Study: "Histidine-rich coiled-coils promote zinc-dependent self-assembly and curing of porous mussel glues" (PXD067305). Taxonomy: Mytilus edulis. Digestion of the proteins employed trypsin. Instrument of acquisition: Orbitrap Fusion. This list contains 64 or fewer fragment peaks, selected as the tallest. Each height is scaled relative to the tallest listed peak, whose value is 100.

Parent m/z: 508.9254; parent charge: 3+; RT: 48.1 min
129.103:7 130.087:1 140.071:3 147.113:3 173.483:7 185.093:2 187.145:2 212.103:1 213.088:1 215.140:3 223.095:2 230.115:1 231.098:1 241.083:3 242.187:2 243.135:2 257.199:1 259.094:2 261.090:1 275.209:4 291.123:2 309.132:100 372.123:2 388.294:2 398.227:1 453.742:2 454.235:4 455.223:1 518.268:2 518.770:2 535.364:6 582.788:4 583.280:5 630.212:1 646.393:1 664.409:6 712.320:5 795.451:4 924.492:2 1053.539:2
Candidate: QTLEEEMEFLKK (confident)
PTMs: none
Molecular formula: C67H109N15O23S
Organism: Mytilus edulis
Observed mass: 1523.754 Da
Fragment annotation: y1+ +K at 147.113, y2+ +K at 275.209, y3+ +L at 388.294, y4+ +F at 535.364, y5+ +E at 664.409, y6+ +M at 795.451, y6++ at 398.227, y7+ +E at 924.492, y8+ +E at 1053.539, b2+ +QT at 230.115, y1-H2O+ at 129.103, y1-NH3+ at 130.087, y2-H2O+ at 257.199, y5-H2O+ at 646.393, y7-H2O++ at 453.742, y8-H2O++ at 518.268, y9-H2O++ at 582.788, b2-H2O+ at 212.103, b2-NH3+ at 213.088, b4-H2O+ at 454.235, b4-NH3+ at 455.223, b5-H2O+ at 583.280, b6-H2O+ at 712.320, y8-H2O++ iso1 at 518.770